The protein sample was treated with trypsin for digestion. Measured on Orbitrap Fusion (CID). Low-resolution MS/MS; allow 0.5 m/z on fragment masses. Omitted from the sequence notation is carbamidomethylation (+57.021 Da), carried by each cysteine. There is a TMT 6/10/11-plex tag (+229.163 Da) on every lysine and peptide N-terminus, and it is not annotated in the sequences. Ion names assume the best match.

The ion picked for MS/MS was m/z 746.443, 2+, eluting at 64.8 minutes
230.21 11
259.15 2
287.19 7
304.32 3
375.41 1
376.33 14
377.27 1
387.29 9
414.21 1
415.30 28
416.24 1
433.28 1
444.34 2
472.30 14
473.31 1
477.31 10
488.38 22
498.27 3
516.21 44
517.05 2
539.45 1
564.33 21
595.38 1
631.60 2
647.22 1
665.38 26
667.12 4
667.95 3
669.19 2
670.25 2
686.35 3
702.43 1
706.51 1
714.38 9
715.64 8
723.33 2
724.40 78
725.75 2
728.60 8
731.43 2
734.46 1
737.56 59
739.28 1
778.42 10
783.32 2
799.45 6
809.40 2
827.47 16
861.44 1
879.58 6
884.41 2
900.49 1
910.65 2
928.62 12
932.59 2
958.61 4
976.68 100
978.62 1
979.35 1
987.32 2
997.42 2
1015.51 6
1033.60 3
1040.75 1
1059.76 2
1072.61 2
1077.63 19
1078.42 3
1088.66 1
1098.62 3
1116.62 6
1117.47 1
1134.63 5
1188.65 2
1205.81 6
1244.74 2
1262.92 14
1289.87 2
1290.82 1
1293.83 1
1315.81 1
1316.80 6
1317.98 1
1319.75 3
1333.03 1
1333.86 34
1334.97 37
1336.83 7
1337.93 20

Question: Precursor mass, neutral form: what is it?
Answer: It is 1490.871 Da, since (m/z − 1.00728) × 2 gives that value.

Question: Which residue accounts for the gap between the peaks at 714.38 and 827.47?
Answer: Taking the difference yields 113.09, in agreement with leucine or isoleucine (L/I), residue mass 113.08.

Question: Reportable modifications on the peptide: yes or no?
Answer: None.

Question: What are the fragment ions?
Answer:
976.68 → y7
737.56 → precursor-H2O++
516.21 → b3
415.30 → b2
665.38 → y4
488.38 → a3
564.33 → y3
1077.63 → y8
827.47 → b6
376.33 → y1
928.62 → b7
477.31 → y2
778.42 → y5
714.38 → b5
387.29 → a2
287.19 → b1
879.58 → y6
799.45 → a6
1116.62 → b9
1015.51 → b8
1205.81 → y9
958.61 → y7-H2O
1098.62 → b9-H2O
686.35 → a5
498.27 → b3-H2O
997.42 → b8-H2O
517.05 → b3 iso1
1117.47 → b9 iso1
416.24 → b2 iso1
377.27 → y1 iso1

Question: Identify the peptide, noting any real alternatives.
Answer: GQTPTLTSTK [secure, 99%]

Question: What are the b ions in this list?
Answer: b1, b2, b3, b5, b6, b7, b8 and b9.